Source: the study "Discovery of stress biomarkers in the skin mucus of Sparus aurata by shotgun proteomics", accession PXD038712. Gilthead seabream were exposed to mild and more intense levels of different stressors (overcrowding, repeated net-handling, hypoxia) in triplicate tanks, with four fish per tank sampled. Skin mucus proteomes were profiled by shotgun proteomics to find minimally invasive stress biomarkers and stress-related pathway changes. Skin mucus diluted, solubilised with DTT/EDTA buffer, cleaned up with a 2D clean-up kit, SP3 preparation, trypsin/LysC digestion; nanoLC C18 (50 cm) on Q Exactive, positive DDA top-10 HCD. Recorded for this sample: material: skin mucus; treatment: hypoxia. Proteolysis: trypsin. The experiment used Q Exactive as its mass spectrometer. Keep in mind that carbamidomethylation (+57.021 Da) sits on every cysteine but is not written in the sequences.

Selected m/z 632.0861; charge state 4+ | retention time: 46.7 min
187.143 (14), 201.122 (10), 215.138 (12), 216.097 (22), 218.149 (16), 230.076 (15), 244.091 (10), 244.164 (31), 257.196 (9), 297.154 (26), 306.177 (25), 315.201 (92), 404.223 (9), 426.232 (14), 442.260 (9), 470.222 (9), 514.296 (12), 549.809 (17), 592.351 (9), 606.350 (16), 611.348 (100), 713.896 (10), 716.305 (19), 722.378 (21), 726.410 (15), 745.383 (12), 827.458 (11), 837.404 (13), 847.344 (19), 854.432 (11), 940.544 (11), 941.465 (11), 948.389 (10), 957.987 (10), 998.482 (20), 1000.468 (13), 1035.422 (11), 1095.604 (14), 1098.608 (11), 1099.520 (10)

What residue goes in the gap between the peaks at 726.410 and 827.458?
Gap: 101.048 | Match: threonine (T) | Residue mass: 101.048

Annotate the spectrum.
187.14: internal TL-28, 201.12: y_2-17, 215.14: internal TL, 216.10: internal SQ, 218.15: y_2, 244.09: internal DQ, 257.20: b_2, 297.15: internal QPA, 306.18: y_6^2, 315.20: y_3, 426.23: y_4-17, 470.22: internal PSEGV, 514.30: y_5, 549.81: b_11^2, 606.35: b_12^2, 611.35: y_6, 713.90: b_14^2, 722.38: y_7-17, 726.41: b_7, 827.46: b_8, 837.40: y_8-17, 854.43: y_8, 940.54: b_9, 941.47: y_9, 957.99: b_19^2, 998.48: y_10, 1098.61: b_11

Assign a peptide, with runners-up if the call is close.
KKPSEGVTLTGISQTGSDQPAQPAK
Probability correct: 0.99

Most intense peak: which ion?
That peak, m/z 611.348, is y_6: the last 6 residues (PAQPAK), charge 1+.

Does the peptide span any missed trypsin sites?
The sequence shows 1: after K1.

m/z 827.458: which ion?
m/z 827.458 is due to b_8, that is, the first 8 residues (KKPSEGVT), charge 1+.

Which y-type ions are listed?
y2, y3, y5, y6, y8, y9 and y10.